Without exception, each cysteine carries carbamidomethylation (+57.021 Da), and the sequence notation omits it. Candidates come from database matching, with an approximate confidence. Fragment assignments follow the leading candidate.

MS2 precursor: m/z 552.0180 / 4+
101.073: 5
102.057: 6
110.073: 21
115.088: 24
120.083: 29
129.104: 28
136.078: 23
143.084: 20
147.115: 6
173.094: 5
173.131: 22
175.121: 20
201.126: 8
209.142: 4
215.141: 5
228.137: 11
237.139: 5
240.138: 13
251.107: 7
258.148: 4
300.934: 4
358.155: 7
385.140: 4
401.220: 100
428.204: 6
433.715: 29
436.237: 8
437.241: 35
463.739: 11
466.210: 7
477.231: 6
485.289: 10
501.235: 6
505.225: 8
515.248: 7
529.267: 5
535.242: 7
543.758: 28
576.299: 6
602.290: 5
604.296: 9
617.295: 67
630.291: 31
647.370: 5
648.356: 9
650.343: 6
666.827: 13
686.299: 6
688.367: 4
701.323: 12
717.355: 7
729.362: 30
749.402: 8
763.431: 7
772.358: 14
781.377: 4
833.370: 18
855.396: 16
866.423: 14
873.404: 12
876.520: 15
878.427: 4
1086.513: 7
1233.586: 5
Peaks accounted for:
ion	m/z
imm. E	102.06
imm. H	110.07
a2	115.09
imm. F	120.08
imm. Y	136.08
b2	143.08
internal-AT	173.09
internal-TV-CO	173.13
y1	175.12
internal-TV	201.13
internal-HV-CO	209.14
internal-HV	237.14
internal-EK-H2O	240.14
internal-EK	258.15
internal-GYH	358.16
y3	401.22
b9-H2O++	428.20
y7++	433.72
internal-HVND	466.21
internal-FGYH	505.23
y8++	515.25
b5	529.27
y9-NH3++	535.24
y9++	543.76
b17+++	602.29
y10++	617.30
y5	630.29
y11++	666.83
b7	701.32
y12++	717.36
y6	729.36
b8	772.36
y14++	781.38
b9-H2O	855.40
y7	866.42
b9	873.40
y9	1086.51
y10	1233.59
Best hit: AAEKEN(+0.98)GATVFGYHVNDPER
Confidence: 0.98
Competing matches: none in contention
PTMs: deamidation on N6
Molecular formula: C95H141N27O34
Error: +13.3 ppm
Explained intensity: 72%
Protein match: Glucose-1-phosphate thymidylyltransferase (rfbA, A0A2R7ZXY9)
Residues: 123-142
Order not shown by the fragments: E3-E5, N16-D17, P18-E19

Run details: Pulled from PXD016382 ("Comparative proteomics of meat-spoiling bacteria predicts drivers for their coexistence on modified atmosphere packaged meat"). The sample: material: bacterial cells; medium: meat simulation medium; time: exponential growth phase. The peptides come from proteins digested with trypsin. The spectra come from Q Exactive HF-X, and fragmentation was by HCD.